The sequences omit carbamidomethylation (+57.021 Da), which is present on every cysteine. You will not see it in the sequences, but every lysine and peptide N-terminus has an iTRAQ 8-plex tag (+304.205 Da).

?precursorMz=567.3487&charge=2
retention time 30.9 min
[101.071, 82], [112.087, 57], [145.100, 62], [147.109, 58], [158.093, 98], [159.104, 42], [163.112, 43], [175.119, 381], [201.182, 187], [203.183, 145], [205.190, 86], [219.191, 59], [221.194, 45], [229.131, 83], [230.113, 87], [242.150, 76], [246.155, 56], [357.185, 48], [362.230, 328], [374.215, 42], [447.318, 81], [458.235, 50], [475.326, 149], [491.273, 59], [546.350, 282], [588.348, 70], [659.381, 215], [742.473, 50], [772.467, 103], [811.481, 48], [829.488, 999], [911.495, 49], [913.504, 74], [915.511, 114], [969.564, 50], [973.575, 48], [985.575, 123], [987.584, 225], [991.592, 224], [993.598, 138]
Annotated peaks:
- y1, 175.119
- y2, 246.155
- y3, 374.215
- y5, 588.348
- y6, 659.381
- y7, 772.467
- b1, 362.230
- b2, 475.326
- b3, 546.350
- y1-NH3, 158.093
- y2-NH3, 229.131
- y3-NH3, 357.185
- y4-NH3, 458.235
- b5-H2O, 742.473
- a2, 447.318
- immonium Q, 101.071
- immonium R-NH3, 112.087
Best match: GIALTQAR [0.99]
Molecular formula: C42[13C]7H88N15[15N]O14
Monoisotopic mass: 1132.6871 Da
Precursor error: -3.8 ppm
Backbone bonds with an ion: 6 of 7
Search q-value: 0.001
Observed mass: 1132.683 Da

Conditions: The sample material stems from Capra hircus. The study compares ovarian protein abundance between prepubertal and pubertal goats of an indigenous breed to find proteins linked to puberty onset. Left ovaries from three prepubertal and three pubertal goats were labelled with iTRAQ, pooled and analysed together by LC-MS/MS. Protease used: trypsin. Run on Q Exactive HF.